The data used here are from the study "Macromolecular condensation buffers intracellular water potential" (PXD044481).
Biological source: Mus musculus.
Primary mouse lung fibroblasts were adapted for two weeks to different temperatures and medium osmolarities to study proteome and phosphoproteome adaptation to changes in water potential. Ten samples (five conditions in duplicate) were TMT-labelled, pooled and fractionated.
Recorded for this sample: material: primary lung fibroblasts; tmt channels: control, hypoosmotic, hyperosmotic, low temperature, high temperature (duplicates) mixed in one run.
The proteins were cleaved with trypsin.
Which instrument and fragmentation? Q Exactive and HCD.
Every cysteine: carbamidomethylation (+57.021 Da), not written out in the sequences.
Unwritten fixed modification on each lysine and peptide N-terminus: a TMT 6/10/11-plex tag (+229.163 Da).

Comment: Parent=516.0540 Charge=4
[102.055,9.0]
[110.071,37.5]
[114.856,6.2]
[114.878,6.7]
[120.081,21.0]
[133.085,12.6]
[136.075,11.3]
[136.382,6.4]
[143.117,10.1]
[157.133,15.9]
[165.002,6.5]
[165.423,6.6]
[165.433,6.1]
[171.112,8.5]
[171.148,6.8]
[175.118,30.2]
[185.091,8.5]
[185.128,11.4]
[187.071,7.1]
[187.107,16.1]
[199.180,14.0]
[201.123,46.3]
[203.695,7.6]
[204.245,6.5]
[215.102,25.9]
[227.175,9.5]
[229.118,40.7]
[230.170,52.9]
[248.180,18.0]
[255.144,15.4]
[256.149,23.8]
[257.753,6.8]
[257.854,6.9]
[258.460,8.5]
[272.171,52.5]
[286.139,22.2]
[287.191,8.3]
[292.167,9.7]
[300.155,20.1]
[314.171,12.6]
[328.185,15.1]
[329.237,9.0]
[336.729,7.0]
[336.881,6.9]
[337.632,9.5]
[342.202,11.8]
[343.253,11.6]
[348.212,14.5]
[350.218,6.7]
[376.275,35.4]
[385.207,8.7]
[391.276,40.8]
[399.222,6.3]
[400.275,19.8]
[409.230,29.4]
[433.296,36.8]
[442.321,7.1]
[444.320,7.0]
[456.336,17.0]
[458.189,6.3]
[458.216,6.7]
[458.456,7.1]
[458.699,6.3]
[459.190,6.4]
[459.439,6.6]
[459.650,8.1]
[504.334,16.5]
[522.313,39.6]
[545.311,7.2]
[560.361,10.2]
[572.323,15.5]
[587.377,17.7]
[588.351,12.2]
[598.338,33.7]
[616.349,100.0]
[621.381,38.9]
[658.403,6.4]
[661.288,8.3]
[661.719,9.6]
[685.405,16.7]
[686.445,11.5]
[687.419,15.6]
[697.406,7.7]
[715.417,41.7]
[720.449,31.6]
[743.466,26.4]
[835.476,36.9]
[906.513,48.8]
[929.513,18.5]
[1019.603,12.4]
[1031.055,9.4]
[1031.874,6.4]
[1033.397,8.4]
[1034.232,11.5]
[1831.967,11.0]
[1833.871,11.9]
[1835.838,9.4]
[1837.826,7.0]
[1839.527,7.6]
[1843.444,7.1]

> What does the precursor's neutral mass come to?
By the relation M = (m/z − 1.00728) × 4, M is 2060.187 Da.

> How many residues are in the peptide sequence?
Peptide length = 17 residues.

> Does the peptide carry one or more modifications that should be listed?
No reportable modification.

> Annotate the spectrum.
175.12 y1 +R, 272.17 y2 +P, 409.23 y3 +H, 522.31 y4 +L, 621.38 y5 +V, 720.45 y6 +V, 835.48 y7 +D, 906.51 y8 +A, 1019.60 y9 +L, 287.19 b1 +G, 400.28 b2 +L, 616.35 b4 +DT, 715.42 b5 +V, 929.51 b7 +VD, 255.14 y2-NH3, 598.34 b4-H2O, 697.41 b5-H2O, 588.35 a4, 687.42 a5, 286.14 internal ADV, 300.16 internal LAD, 314.17 internal VVD, 328.19 internal VDL, 342.20 internal DLL, 350.22 internal VLH, 385.21 internal ADVV, 399.22 internal LADV, 110.07 imm(H), 230.17 whole tag

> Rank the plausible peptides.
{"GLDTVVDLLADVVLHPR": "high"}

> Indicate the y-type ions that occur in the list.
y1, y2, y3, y4, y5, y6, y7, y8 and y9.

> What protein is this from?
Mitochondrial-processing peptidase subunit alpha (Pmpca, Q9DC61), residues 158 to 174.